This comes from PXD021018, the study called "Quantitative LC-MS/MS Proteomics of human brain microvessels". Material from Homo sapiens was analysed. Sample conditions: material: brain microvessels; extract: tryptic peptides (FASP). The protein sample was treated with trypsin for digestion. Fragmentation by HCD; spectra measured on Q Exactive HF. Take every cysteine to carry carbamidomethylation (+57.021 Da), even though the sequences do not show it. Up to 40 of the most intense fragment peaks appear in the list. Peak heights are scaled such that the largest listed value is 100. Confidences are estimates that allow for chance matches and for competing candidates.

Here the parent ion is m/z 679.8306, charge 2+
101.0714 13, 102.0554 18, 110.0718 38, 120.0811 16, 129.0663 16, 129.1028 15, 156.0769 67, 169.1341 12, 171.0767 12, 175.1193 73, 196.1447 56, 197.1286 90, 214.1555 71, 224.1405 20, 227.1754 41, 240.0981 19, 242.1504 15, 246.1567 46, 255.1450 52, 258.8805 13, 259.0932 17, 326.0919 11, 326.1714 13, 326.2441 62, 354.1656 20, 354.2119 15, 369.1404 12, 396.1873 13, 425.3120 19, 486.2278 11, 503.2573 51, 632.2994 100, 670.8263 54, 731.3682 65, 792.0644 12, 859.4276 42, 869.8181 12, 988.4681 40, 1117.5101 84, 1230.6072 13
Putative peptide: QLEEQVEQEAR (prob. 0.99)
Mods: none | Molecular formula: C55H91N17O23 | Protein match: Myosin-11 (MYH11, P35749) | Protein's organism: Homo sapiens | Observed mass: 1357.647 Da | Residues the ladder does not order: Q8-E9
Ion assignments:
- y1, 175.1193
- y2, 246.1567
- y4, 503.2573
- y5, 632.2994
- y6, 731.3682
- y7, 859.4276
- y8, 988.4681
- y9, 1117.5101
- y10, 1230.6072
- b2, 242.1504
- y4-NH3, 486.2278
- b2-H2O, 224.1405
- b3-NH3, 354.1656
- a1, 101.0714
- a2, 214.1555
- prec-H2O 2+, 670.8263
- internal EE, 259.0932
- E immonium, 102.0554